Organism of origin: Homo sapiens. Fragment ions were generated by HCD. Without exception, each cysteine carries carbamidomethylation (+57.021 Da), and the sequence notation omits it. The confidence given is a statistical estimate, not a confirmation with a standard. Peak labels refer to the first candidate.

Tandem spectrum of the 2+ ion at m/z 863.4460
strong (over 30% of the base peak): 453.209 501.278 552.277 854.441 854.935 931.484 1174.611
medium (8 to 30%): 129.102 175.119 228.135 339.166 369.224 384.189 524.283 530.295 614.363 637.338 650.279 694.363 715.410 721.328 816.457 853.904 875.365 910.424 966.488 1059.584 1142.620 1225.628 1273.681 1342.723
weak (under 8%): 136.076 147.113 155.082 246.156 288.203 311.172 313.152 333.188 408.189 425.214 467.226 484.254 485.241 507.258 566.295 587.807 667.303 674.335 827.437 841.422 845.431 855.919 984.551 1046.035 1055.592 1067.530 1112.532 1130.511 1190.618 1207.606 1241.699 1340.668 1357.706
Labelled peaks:
y_1: 175.119
y_2: 246.156
y_3: 333.188
y_5: 501.278
y_6: 614.363
y_7: 715.410
y_8: 816.457
y_9: 931.484
y_10: 1059.584
y_10^2: 530.295
y_11: 1174.611
y_11^2: 587.807
y_12: 1273.681
y_12^2: 637.338
y_13^2: 694.363
b_3: 339.166
b_4: 453.209
b_5: 552.277
b_6: 667.303
b_8: 910.424
b_10: 1112.532
y_5-NH3: 484.254
b_6-NH3: 650.279
b_11-H2O: 1207.606
a_3: 311.172
a_4: 425.214
a_5: 524.283
p-H2O^2: 854.441
p-NH3^2: 854.935
int(NL): 228.135
Assignment: (pyro)-QNLNVDKDTTLPASAR
Match confidence: 99%
PTMs: cyclisation to pyroglutamate on the N-terminus
Elemental formula: C72H120N22O27
Calculated mass: 1724.8693 Da
Mass error: +4.7 ppm
Observed mass: 1724.877 Da
Residues whose order the peaks leave open: Q1-L3, P12-A13